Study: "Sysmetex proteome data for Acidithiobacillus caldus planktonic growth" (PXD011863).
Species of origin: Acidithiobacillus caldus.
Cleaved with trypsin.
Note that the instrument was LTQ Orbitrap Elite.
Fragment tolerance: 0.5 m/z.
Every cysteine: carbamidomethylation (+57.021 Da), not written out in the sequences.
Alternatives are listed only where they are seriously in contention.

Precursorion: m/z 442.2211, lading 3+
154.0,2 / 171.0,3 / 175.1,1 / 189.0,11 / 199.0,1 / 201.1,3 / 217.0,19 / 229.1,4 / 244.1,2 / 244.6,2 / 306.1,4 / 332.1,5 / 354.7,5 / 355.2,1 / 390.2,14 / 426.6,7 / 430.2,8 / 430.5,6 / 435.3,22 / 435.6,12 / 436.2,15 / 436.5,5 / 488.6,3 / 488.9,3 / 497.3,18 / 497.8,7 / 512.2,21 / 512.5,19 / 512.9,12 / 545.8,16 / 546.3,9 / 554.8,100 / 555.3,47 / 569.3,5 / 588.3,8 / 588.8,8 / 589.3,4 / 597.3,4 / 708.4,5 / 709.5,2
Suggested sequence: SEDTLAPHAVER (99%)
Modifications: none; Explained intensity: 45%; Bonds covered: 6 of 11; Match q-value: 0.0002; Protein: Heavy metal-binding domain-containing protein (BAE27_15630, A0A1E7YIQ0); Location: 2-13; Measured neutral mass: 1323.641 Da; Residues the ladder does not order: S1-E2, T4-L5, H8-E11
Fragment assignments: 175.1 (y1+), 306.1 (y5++), 708.4 (y6+), 354.7 (y6++), 390.2 (y7++), 497.3 (y9++), 554.8 (y10++), 217.0 (b2+), 332.1 (b3+), 545.8 (y10-H2O++), 189.0 (a2+), 709.5 (y6+ 13C)